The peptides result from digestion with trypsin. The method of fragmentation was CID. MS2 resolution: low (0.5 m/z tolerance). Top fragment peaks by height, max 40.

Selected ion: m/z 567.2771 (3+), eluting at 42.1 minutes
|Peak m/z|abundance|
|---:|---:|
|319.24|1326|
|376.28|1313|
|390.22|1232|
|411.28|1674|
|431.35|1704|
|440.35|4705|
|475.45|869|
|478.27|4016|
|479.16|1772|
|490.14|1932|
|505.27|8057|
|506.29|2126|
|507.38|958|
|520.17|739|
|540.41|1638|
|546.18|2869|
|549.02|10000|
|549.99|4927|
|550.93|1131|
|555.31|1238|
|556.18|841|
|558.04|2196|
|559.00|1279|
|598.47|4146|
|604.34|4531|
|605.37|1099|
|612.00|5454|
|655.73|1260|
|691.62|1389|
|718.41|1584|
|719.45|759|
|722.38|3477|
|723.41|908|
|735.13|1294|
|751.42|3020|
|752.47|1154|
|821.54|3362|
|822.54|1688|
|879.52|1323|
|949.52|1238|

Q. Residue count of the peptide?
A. Number of residues: 15.

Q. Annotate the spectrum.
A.
319.24  y3+ +SGR
390.22  y4+ +A
505.27  y5+ +D
604.34  y6+ +V
751.42  y7+ +M[+15.9949]
376.28  y7++
879.52  y8+ +Q
440.35  y8++
612.00  y11++ +PFV
478.27  b4+
722.38  b6+ +PF
821.54  b7+ +V
411.28  b7++
949.52  b8+ +Q
475.45  b8++
549.02  b9++ +M[+15.9949]
598.47  b10++ +V
655.73  b11++ +D
691.62  b12++ +A
735.13  b13++ +S
431.35  y8-H2O++
479.16  b4+ 13C
506.29  y5+ 13C
605.37  y6+ 13C
723.41  b6+ 13C
752.47  y7+ 13C
822.54  b7+ 13C

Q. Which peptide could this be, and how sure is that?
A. KYDAPFVQM[+15.9949]VDASGR
How sure: 99%

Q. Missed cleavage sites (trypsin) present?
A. n = 1; after K1.

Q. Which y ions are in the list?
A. y3, y4, y5, y6, y7, y8 and y11.